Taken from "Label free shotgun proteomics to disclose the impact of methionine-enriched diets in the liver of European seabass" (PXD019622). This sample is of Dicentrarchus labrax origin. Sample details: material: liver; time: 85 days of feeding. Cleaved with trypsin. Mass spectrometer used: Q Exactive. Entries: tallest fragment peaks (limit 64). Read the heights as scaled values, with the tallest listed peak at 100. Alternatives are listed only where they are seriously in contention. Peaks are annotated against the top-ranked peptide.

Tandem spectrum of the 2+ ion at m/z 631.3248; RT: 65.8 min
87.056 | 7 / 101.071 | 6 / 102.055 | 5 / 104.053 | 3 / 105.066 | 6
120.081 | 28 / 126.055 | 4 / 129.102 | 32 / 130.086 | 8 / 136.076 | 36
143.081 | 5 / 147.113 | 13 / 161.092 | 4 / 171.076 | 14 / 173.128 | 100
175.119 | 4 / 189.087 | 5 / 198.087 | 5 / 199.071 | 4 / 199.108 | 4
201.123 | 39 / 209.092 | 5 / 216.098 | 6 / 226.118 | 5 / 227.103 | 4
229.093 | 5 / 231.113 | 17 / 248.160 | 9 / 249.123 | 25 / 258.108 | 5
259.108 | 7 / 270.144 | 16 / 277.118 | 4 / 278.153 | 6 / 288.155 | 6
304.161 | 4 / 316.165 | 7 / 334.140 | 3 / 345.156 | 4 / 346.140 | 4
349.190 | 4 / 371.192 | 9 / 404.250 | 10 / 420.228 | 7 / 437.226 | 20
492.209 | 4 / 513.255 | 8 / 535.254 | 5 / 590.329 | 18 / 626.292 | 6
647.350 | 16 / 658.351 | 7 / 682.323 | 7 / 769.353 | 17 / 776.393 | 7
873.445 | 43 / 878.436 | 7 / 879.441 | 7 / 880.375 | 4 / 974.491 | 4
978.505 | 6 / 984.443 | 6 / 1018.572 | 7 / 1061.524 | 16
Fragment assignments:
mz,ion
147.113,y1
248.160,y2
404.250,y4
590.329,y5
647.350,y6
776.393,y7
873.445,y8
437.226,y8++
974.491,y9
1061.524,y10
201.123,b2
288.155,b3
129.102,y1-H2O
130.086,y1-NH3
270.144,b3-H2O
371.192,b4-H2O
173.128,a2
161.092,internal ST-CO
171.076,internal ST-H2O
189.087,internal ST
199.108,internal TP
209.092,internal PE-H2O
227.103,internal PE
626.292,internal PEGWGV
102.055,imm E
Match: SLSTPEGWGVTK, very strong, 99%
Molecular formula: C56H88N14O19; Calculated monoisotopic mass: 1260.6350 Da; Precursor mass error: +0.0 ppm; Bond coverage: 9 of 11; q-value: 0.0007; Neutral mass: 1260.635 Da; Order taken from the database: S1-L2, G9-V10